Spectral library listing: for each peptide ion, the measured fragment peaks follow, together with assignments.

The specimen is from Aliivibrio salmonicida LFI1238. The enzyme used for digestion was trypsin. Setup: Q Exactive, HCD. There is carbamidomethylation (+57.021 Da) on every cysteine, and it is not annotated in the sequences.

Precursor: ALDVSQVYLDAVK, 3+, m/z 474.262
136.076;999 "Y immonium"
157.134;634 "a2"
300.155;485 "b3"
187.108;449 "int(VS)"
272.172;376
708.392;330 "y6"
545.330;286 "y5"
120.081;279
147.113;261 "y1"
185.128;243 "b2"
129.102;210 "y1-H2O"
432.246;188 "y4"
216.098;184 "int(SQ)"
317.218;174 "y3"
101.071;164 "Q immonium"
215.103;157 "int(DV)"
399.224;150 "b4"
246.181;138 "y2"
229.118;136 "int(LD)"
371.229;135 "a4"
249.159;135 "int(YL-CO)"
392.182;129 "int(YLD)"
175.119;123
130.086;115 "y1-NH3"
463.218;104 "int(YLDA)"
807.461;100 "y7"
277.154;73 "int(YL)"
315.166;71 "int(VSQ)"
200.140;69
105.066;66
183.113;65
369.177;64
187.071;64 "int(DA)"
198.087;64 "int(SQ-H2O)"
143.118;63
102.055;61
270.108;60
286.140;58 "int(DAV)"
129.066;56
541.274;55
Est. probability: 0.99

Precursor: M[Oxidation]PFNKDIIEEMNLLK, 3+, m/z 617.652
129.102;999 "y1-H2O"
876.449;937 "y7"
147.113;828 "y1"
201.123;577
185.165;523
130.086;496 "y1-NH3"
522.274;448
136.076;444
609.323;443 "y10++"
181.097;410 "b2-CH4SO"
747.408;398 "y6"
175.119;385
260.197;374 "y2"
199.181;374
229.118;335
294.182;330
226.119;324
233.165;318
862.413;314 "b7"
442.255;309
183.149;289
990.536;285 "y8 isotope"
750.385;278
328.166;267 "b3-CH4SO"
215.139;264
989.535;263 "y8"
640.271;262
417.712;262
157.134;255
749.329;248 "b6"
209.092;247
858.439;245 "y7-H2O"
246.090;243
185.129;243
208.108;235
685.328;228 "b6-CH4SO"
227.176;225
944.567;224
197.128;220
385.713;216
Est. probability: 0.99

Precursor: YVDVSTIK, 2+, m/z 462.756
136.076;999 "Y immonium"
235.144;519 "a2"
359.028;313
72.081;283 "V immonium"
86.097;244 "L/I immonium"
70.066;139
120.081;108
84.081;106 "K-NH3 immonium"
147.113;104 "y1"
662.371;104 "y6"
129.102;100 "y1-H2O"
167.055;79
170.060;78
91.058;76
159.092;75
263.139;68 "b2"
429.088;67
74.061;65 "T immonium"
110.072;60
175.119;58
215.103;58 "int(VD)"
385.171;57
73.047;56
130.086;53 "y1-NH3"
448.276;50 "y4"
260.197;48 "y2"
187.108;35 "int(VS)"
149.045;35
233.165;35
341.017;34
367.161;31
132.081;30
223.063;27
516.314;25
361.245;24 "y3"
547.346;24 "y5"
92.174;24
253.097;24
225.043;24
84.045;22
Est. probability: 0.99

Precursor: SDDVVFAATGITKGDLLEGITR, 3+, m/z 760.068
318.093;999 "b3"
201.123;735
229.118;594
973.531;377 "y9"
1202.675;318 "y11"
881.987;311 "y17++"
417.161;301 "b4"
244.165;296
1178.532;286
203.066;269 "b2"
863.388;240
389.166;224 "a4"
931.522;222 "y18++"
1063.504;219
187.108;191
446.272;184 "y4"
1101.629;148 "y10"
808.453;143 "y16++"
801.482;140 "y7"
772.936;123 "y15++"
391.233;119
175.119;116 "y1"
1372.777;112 "y13"
575.315;102 "y5"
371.155;97
157.061;96
748.360;88
219.113;87 "int(FA)"
175.071;87 "a2"
230.150;87 "int(TK)"
342.202;85
316.150;82
737.918;81 "y14++ isotope"
318.181;77 "int(VFA)"
737.418;76 "y14++"
1291.612;75
976.475;75
298.140;72
1474.829;72
215.139;72 "int(IT)"
Est. probability: 0.99